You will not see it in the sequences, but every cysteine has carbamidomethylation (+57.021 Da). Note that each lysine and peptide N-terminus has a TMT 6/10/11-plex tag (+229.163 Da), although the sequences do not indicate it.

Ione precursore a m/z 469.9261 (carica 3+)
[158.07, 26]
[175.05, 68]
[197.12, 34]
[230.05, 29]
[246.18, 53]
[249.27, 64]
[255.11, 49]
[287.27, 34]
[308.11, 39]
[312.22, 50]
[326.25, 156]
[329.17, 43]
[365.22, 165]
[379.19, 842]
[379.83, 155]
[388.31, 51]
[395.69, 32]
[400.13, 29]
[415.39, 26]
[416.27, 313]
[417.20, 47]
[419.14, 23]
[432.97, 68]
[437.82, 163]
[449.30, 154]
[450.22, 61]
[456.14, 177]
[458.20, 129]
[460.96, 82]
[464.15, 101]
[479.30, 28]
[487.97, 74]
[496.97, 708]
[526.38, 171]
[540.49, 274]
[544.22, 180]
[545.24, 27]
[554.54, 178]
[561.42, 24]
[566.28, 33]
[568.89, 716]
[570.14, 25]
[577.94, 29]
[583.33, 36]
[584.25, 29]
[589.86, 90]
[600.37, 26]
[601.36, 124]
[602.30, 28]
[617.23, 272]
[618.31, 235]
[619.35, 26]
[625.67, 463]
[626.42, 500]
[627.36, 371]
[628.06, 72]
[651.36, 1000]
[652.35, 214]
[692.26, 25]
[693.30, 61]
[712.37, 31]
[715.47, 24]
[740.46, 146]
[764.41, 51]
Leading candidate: GEQGRPGPAGPR (prob. 0.99)
PTMs: only the fixed ones | Formula: C56[13C]4H99N20[15N]O18 | Theoretical neutral mass: 1406.7581 Da | Explained intensity: 63% | Cleavages seen: 11 of 11 | Protein match: Collagen alpha-1(VII) chain (COL7A1, Q02388) | Residues: 2766-2777 | Observed mass: 1406.756 Da | Stretches of unproven order: none
Peak identities:
175.05 y(1)
329.17 y(3)
400.13 y(4)
554.54 y(6)
651.36 y(7)
326.25 y(7)++
432.97 y(9)++
496.97 y(10)++
561.42 y(11)++
287.27 b(1)
416.27 b(2)
544.22 b(3)
601.36 b(4)
379.19 b(5)++
456.14 b(7)++
540.49 b(9)++
568.89 b(10)++
617.23 b(11)++
479.30 y(5)-H2O
526.38 b(3)-H2O
583.33 b(4)-H2O
740.46 b(5)-NH3
388.31 a(2)
464.15 precursor-H2O+++
417.20 b(2) iso1
545.24 b(3) iso1
602.30 b(4) iso1
652.35 y(7) iso1

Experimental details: The sample was obtained from Homo sapiens. Sample conditions: fraction: 5. Digestion: trypsin. Mass spectrometer Orbitrap Fusion Lumos, fragmentation CID. Fragment tolerance: 0.5 m/z.